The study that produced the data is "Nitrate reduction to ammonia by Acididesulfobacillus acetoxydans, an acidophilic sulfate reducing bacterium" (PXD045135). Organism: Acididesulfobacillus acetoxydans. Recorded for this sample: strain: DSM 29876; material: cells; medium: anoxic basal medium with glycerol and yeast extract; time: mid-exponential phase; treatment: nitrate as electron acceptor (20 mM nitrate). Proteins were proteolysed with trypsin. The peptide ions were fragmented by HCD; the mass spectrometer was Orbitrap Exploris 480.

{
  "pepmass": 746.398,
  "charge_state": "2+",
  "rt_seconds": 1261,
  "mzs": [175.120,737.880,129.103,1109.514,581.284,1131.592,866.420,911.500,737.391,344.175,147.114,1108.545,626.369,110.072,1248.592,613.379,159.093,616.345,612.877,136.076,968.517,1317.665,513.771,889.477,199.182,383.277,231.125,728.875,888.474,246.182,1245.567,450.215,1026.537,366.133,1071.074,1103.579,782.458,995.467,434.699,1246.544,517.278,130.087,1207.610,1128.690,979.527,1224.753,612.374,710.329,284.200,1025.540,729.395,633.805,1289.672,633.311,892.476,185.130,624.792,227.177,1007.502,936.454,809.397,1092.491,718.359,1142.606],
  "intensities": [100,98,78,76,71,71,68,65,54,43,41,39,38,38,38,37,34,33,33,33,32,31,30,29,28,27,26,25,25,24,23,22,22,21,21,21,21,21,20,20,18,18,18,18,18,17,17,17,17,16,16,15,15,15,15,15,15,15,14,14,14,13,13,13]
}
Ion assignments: y1 at 175.120, y4 at 581.284, y5 at 710.329, y6 at 809.397, y7 at 866.420, y8 at 995.467, y9 at 1109.514, y10(2+) at 633.311, b2 at 227.177, b3 at 383.277, b5 at 626.369, b7 at 782.458, b8 at 911.500, b9 at 968.517, b10 at 1131.592, b11 at 1317.665, y2-NH3 at 344.175, y9-NH3 at 1092.491, y10-NH3 at 1248.592, y10-NH3(2+) at 624.792, a2 at 199.182, a11 at 1289.672, p-H2O(2+) at 737.391, p-NH3(2+) at 737.880, immonium Y at 136.076, immonium W at 159.093
Suggested sequence: ILRNEGVEGYWR (99%)
Mods: none
Elemental formula: C67H102N20O19
Intensity explained: 54%
Bond coverage: 10 of 11
Organism: Acididesulfobacillus acetoxydans
Order not fixed by the main ion series: none